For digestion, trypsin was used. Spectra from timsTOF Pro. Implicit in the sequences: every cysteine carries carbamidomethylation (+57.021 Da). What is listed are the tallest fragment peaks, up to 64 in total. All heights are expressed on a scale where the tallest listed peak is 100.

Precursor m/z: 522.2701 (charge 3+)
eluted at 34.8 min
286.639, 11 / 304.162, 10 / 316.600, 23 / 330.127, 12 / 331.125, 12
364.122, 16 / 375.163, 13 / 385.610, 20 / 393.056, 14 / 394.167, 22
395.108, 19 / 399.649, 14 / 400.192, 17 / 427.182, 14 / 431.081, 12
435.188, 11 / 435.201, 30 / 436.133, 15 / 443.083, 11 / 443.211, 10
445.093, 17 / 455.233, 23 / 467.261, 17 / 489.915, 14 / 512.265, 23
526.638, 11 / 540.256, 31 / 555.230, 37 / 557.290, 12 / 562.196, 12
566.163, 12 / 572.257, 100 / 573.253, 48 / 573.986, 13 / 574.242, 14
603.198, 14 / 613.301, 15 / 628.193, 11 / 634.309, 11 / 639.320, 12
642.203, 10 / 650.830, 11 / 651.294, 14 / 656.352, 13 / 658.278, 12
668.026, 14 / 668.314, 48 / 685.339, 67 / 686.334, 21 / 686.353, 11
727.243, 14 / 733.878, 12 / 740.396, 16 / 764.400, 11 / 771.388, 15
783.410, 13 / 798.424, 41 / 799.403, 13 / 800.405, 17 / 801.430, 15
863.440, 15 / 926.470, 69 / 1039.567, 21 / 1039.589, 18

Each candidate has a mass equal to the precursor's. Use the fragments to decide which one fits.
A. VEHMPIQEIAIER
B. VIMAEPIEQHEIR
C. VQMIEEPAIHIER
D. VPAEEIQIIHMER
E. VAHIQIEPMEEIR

D

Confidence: 0.99
Fragment matches:
y2 304.162
y3 435.201
y4 572.257
y4^2 286.639
y5 685.339
y6 798.424
y7 926.470
y8 1039.567
b6 639.320
y4-NH3 555.230
y5-NH3 668.314
y7-NH3^2 455.233
b8-NH3 863.440
b10-NH3^2 557.290
AEE internal 330.127
PAEE internal 427.182
AEEI internal 443.211